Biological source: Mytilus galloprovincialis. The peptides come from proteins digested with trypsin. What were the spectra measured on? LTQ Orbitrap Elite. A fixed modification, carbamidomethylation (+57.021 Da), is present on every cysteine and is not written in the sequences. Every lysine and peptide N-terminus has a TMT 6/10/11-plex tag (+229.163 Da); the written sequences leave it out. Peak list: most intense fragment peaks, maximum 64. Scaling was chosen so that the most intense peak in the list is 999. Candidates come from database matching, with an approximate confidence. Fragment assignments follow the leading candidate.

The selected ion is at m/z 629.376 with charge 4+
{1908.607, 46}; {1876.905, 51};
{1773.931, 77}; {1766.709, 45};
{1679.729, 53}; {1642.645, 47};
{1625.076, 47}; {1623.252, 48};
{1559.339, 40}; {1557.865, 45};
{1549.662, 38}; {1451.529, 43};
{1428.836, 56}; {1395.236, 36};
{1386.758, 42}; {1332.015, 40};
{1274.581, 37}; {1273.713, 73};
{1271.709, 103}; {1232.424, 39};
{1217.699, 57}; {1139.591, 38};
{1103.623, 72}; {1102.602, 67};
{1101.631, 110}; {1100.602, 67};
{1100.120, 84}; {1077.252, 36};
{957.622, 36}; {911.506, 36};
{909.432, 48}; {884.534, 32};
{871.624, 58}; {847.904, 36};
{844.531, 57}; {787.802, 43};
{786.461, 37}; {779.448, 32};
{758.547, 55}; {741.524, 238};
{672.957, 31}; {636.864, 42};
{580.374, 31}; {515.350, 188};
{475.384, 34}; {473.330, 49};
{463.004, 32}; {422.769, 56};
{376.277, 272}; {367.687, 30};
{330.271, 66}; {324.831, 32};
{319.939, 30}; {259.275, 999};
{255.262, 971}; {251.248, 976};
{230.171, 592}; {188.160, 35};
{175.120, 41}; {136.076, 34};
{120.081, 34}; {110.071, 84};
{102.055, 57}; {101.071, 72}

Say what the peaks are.
101.071: imm. Q; 102.055: imm. E; 230.171: whole tag; 376.277: y1; 422.769: b3^2; 515.350: y2-NH3; 636.864: b7^2; 741.524: y4-NH3; 758.547: y4; 779.448: y11^2; 844.531: b3; 871.624: y5; 957.622: b4; 1386.758: b8; 1428.836: y10; 1557.865: y11

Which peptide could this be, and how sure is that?
KEQLEGENQELIIRK
Confidence in the match: almost certain, 99%

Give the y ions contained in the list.
y1, y4, y5, y10 and y11.

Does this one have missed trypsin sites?
Missed cleavages: 2; C-terminal to K1 and R14.

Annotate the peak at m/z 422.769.
m/z 422.769 is due to b3^2, that is, the first 3 residues (KEQ), charge 2+.

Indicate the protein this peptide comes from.
Rootletin (MGAL_10B030738, A0A8B6DTX0), residues 966 to 980.